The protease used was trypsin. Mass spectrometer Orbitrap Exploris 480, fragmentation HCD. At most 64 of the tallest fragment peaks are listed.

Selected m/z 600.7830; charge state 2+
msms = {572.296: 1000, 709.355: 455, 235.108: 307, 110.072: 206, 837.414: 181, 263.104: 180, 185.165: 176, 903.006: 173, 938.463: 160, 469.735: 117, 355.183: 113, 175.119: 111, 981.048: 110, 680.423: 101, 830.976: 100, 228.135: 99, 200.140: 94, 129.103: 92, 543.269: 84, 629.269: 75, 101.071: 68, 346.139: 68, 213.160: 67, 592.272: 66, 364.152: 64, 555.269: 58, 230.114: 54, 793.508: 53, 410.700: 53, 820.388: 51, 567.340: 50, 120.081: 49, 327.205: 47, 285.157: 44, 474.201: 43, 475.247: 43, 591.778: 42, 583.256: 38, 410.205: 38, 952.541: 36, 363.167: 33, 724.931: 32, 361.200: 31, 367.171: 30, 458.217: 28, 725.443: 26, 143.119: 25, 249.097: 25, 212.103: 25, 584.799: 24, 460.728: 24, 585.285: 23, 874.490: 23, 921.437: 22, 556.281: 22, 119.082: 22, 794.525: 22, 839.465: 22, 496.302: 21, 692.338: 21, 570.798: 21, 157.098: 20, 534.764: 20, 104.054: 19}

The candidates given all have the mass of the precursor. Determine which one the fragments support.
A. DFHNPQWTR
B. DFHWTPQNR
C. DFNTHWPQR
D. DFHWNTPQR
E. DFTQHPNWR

E fits best.

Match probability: 99%
Labelled peaks: 175.12 (y1), 361.20 (y2), 475.25 (y3), 572.30 (y4), 709.36 (y5), 355.18 (y5^2), 837.41 (y6), 938.46 (y7), 469.74 (y7^2), 543.27 (y8^2), 263.10 (b2), 364.15 (b3), 629.27 (b5), 458.22 (y3-NH3), 555.27 (y4-NH3), 820.39 (y6-NH3), 410.70 (y6-NH3^2), 921.44 (y7-NH3), 460.73 (y7-H2O^2), 346.14 (b3-H2O), 474.20 (b4-H2O), 235.11 (a2), 591.78 (precursor-H2O^2), 592.27 (precursor-NH3^2), 212.10 (internal-PN), 230.11 (internal-TQ), 367.17 (internal-TQH), 101.07 (imm(Q)), 110.07 (imm(H)), 120.08 (imm(F))